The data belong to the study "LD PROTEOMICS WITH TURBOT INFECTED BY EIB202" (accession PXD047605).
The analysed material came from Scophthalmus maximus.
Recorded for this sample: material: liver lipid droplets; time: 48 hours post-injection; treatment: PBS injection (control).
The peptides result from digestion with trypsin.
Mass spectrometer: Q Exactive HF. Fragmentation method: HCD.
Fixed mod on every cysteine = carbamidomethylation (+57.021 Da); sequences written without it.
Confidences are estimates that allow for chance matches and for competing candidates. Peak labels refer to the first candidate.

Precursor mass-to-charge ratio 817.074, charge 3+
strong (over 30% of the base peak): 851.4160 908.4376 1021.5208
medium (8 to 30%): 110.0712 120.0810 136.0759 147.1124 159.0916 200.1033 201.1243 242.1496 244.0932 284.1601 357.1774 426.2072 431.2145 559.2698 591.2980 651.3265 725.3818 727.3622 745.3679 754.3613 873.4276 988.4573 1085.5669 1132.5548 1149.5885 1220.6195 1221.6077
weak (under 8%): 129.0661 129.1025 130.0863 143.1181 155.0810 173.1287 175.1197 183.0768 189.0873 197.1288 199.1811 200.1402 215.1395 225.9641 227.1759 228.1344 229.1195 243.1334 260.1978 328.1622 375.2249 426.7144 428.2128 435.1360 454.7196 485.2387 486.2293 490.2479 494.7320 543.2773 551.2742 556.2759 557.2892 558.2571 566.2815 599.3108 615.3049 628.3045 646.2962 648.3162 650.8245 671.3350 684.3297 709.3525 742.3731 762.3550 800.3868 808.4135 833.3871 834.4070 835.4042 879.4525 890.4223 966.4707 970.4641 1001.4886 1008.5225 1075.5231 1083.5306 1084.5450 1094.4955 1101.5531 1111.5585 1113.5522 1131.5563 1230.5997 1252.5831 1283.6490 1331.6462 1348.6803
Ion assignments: 147.1124 y1 +K | 260.1978 y2 +L | 375.2249 y3 +D | 490.2479 y4 +D | 591.2980 y5 +T | 754.3613 y6 +Y | 851.4160 y7 +P | 426.2072 y7++ | 908.4376 y8 +G | 454.7196 y8++ | 1021.5208 y9 +L | 1149.5885 y10 +Q | 1220.6195 y11 +A | 1348.6803 y12 +Q | 189.0873 b2 +TS | 431.2145 b4 +LE | 559.2698 b5 +Q | 646.2962 b6 +S | 745.3679 b7 +V | 873.4276 b8 +Q | 988.4573 b9 +D | 1101.5531 b10 +L | 129.1025 y1-H2O | 130.0863 y1-NH3 | 890.4223 y8-H2O | 1131.5563 y10-H2O | 1132.5548 y10-NH3 | 566.2815 y10-H2O++ | 1331.6462 y12-NH3 | 1001.4886 y18-NH3++ | 284.1601 b3-H2O | 628.3045 b6-H2O | 727.3622 b7-H2O | 970.4641 b9-H2O | 1083.5306 b10-H2O | 155.0810 internal GP | 173.1287 internal SL-CO | 200.1033 internal QA | 200.1402 internal VQ-CO | 201.1243 internal SL | 215.1395 internal LE-CO | 228.1344 internal VQ | 229.1195 internal DL | 242.1496 internal LQ | 243.1334 internal LE | 244.0932 internal QD | 328.1622 internal QAQ | 357.1774 internal QDL | 428.2128 internal DLQA | 485.2387 internal QDLQ | 136.0759 Y immonium
Potential peptides:
1) TSLEQSVQDLQAQLGPYTDDLK: high
Modifications: none
Monoisotopic mass: 2448.2020 Da
Share of listed intensity explained: 67%
Backbone bonds with an ion: 19 of 21
Source protein: Putative apolipoprotein A-IV-like (LOC118312721, A0A2U9AXK0)
Species: Scophthalmus maximus
Observed mass: 2448.200 Da